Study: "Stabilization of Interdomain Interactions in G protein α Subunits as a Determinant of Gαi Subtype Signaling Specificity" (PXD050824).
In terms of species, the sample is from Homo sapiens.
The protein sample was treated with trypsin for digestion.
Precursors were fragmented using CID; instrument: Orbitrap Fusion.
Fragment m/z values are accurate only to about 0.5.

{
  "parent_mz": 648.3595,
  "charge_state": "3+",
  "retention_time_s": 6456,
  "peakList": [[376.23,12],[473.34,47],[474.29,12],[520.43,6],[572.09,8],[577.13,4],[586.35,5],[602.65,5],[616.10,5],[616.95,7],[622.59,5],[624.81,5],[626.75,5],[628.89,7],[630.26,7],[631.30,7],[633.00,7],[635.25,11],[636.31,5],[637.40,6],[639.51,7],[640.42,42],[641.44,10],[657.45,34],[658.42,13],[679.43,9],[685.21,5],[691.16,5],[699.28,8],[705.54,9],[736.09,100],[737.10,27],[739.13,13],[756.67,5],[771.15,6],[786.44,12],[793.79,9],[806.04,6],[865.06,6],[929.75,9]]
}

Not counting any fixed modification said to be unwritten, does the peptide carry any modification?
Yes. The peptide carries the following: a TMT 6/10/11-plex tag on the N-terminus and a TMT 6/10/11-plex tag on K13.

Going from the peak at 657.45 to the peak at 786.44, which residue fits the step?
The distance between the peaks is 128.99, which fits the residue mass of glutamate (E), 129.04.

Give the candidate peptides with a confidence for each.
#1 (+229.16)-ELNAEPSQMQIPK(+229.16) (prob. 90%)

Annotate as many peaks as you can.
| m/z | ion |
|---|---|
| 736.09 | b11++ |
| 473.34 | y2 |
| 640.42 | b4-NH3 |
| 657.45 | b4 |
| 658.42 | b4 13C |
| 474.29 | y2 13C |
| 376.23 | y1 |
| 786.44 | b5 |
| 641.44 | b4-NH3 13C |
| 679.43 | y10++ or b10++ |

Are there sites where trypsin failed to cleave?
None.